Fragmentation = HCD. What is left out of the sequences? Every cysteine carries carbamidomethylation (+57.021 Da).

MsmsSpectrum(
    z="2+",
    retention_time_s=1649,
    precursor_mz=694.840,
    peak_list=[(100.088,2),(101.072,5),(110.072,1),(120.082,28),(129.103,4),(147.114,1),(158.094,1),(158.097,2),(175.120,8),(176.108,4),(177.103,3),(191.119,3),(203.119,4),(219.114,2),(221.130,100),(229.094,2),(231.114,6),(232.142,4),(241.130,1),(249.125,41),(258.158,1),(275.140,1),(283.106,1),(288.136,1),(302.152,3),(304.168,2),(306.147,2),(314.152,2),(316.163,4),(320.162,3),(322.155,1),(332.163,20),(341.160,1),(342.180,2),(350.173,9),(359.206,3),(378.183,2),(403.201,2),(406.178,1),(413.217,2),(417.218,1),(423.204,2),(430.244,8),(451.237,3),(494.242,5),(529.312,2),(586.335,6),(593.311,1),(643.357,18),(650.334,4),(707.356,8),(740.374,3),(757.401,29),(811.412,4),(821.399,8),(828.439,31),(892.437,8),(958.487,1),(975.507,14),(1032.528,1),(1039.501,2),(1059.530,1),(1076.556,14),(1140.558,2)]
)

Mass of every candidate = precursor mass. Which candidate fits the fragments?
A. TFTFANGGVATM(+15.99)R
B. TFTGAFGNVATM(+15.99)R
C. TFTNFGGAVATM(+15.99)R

A fits best. For the b and y ions, the match counts are 13 for A, 10 for B and 9 for C.

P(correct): 0.99
Matched peaks: 221.130 [a2]; 249.125 [b2]; 828.439 [y9-CH4SO]; 757.401 [y8-CH4SO]; 120.082 [F immonium]; 332.163 [b3-H2O]; 643.357 [y7-CH4SO]; 975.507 [y10-CH4SO]; 1076.556 [y11-CH4SO]; 350.173 [b3]; 892.437 [y9]; 707.356 [y7]; 175.120 [y1]; 821.399 [y8]; 430.244 [y4-CH4SO]; 231.114 [b2-H2O]; 586.335 [y6-CH4SO]; 494.242 [y4]; 650.334 [y6]; 320.162 [internal TFA]; 302.152 [internal TFA-H2O]; 359.206 [y3-CH4SO]; 191.119 [internal FA-CO]; 1039.501 [y10]; 219.114 [internal FA]; 423.204 [y3]; 529.312 [y5-CH4SO]; 1140.558 [y11]; 229.094 [internal NGG]; 322.155 [y2]; 406.178 [y3-NH3]; 258.158 [y2-CH4SO]; 593.311 [y5]; 158.094 [y1-NH3]